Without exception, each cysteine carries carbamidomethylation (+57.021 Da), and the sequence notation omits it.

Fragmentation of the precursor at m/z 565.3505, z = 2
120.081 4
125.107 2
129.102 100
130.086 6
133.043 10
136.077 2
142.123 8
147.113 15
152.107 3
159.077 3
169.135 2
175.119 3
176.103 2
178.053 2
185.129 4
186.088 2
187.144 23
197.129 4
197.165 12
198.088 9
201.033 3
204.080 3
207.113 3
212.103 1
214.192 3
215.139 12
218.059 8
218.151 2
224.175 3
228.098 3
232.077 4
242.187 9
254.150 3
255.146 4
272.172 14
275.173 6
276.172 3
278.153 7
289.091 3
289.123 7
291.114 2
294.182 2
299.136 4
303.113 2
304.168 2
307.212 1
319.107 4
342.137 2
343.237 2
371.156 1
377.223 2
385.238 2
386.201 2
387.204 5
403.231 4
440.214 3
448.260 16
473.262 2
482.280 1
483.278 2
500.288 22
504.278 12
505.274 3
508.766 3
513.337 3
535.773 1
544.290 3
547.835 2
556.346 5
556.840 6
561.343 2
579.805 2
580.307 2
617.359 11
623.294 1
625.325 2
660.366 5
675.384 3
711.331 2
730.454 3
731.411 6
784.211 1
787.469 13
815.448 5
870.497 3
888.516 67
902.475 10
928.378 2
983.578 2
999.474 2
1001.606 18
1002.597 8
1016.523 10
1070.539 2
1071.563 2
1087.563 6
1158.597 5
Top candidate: KITGIITQGAK (very high)
Modified residues: none | Error: -0.2 ppm | Explained intensity: 49%
Annotation:
ion	m/z
y1-H2O	129.102
y1-NH3	130.086
y1	147.113
a2	214.192
y2	218.151
b2-H2O	224.175
b2	242.187
y3	275.173
b3	343.237
y8-H2O 2+	385.238
y4-NH3	386.201
y4	403.231
b9-NH3 2+	448.260
y5	504.278
b5	513.337
p-H2O 2+	556.346
p-NH3 2+	556.840
y6	617.359
y7	730.454
y8	787.469
y9-H2O	870.497
y9	888.516
b10	983.578
y10	1001.606

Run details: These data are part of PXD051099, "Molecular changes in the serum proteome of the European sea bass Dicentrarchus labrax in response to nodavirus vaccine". Sample origin: Dicentrarchus labrax. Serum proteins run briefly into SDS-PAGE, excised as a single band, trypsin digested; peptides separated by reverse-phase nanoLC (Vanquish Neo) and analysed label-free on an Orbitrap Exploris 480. The sample: material: blood serum. Proteins were proteolysed with trypsin. Source instrument: Orbitrap Exploris 480.